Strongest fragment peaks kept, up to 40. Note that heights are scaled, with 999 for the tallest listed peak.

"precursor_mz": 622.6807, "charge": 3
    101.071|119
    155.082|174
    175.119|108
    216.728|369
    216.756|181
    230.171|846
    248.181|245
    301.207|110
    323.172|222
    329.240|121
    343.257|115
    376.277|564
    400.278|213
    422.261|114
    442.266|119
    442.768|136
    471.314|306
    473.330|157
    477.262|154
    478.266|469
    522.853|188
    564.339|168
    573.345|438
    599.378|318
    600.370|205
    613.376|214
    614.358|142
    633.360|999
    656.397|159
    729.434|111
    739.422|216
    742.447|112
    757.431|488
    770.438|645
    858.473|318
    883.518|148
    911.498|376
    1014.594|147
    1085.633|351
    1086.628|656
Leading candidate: (tmt)-TLEPSPGPPQPC(cam)K(tmt) [99%]
Mods: a TMT 6/10/11-plex tag on the N-terminus, carbamidomethylation on C12 and a TMT 6/10/11-plex tag on K13; Precursor error: +4.3 ppm; Cleavages seen: 6 of 12; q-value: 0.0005; Source protein: Phosphoinositide phospholipase C (Plcd3, A0ABK0LMR7); Protein positions: 538-550; Species: Rattus norvegicus; Measured neutral mass: 1865.020 Da; Residues whose order the peaks leave open: T1-E3, P4-S5, P6-G7, P9-Q10, P11-C12
Matched peaks: imm. Q = 101.07 | tag ion = 230.17 | int. PPQ = 323.17 | y1 = 376.28 | y6(2+) = 478.27 | b3 = 573.35 | y3 = 633.36 | a5 = 729.43 | b5-18 = 739.42 | b5 = 757.43 | y5 = 858.47 | b7 = 911.50

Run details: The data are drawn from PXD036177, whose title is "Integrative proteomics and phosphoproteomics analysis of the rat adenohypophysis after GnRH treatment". Organism of origin: Rattus norvegicus. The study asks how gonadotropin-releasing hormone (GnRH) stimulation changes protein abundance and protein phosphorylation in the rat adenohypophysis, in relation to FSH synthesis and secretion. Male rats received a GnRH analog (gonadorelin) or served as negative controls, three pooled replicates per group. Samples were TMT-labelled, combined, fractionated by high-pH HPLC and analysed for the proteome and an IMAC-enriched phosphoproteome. Conditions of this sample: material: adenohypophysis; multiplexed conditions: negative control and GnRH (gonadorelin) treated. The peptides come from proteins digested with trypsin. Measured on Q Exactive HF (HCD).